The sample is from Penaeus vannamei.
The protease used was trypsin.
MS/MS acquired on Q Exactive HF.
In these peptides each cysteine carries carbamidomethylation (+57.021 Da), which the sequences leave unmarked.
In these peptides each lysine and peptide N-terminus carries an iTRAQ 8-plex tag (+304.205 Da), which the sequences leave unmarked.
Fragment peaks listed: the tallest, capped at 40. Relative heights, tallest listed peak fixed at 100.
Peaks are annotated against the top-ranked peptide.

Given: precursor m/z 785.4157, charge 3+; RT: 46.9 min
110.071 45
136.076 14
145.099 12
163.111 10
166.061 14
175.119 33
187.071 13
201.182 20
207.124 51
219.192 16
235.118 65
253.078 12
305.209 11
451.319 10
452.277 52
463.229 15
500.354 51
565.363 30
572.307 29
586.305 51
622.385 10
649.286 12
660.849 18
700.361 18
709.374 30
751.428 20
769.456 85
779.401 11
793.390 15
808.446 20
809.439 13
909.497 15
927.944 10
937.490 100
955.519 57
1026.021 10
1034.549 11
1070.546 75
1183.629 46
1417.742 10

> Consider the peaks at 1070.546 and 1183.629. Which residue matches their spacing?
gap=113.083; residue=leucine or isoleucine (L/I); residue mass=113.084

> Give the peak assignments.
110.07 H immonium, 175.12 y1, 187.07 internal GE, 207.12 internal PH-CO, 235.12 internal PH, 305.21 whole tag, 452.28 b1, 463.23 internal PHID, 500.35 y4, 565.36 b2, 586.31 b8^2+, 622.39 b3, 660.85 y12^2+, 700.36 b10^2+, 709.37 y13^2+, 751.43 b4, 769.46 y7, 793.39 b12^2+, 808.45 b5, 909.50 a6, 927.94 b15^2+, 937.49 b6, 955.52 y9, 1034.55 b7, 1070.55 y10, 1183.63 y11, 1417.74 y13

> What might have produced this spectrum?
FIGEGEPHIDGEPGDLVIR
Assignment confidence: 0.99
Runners-up: n/a

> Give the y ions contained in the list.
y1, y4, y7, y9, y10, y11, y12 and y13.

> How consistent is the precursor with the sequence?
The calculated value is m/z 785.4146, and the resulting error is +1.4 ppm.

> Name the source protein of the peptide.
J domain-containing protein (C7M84_023346, A0A423U424), residues 292 to 310.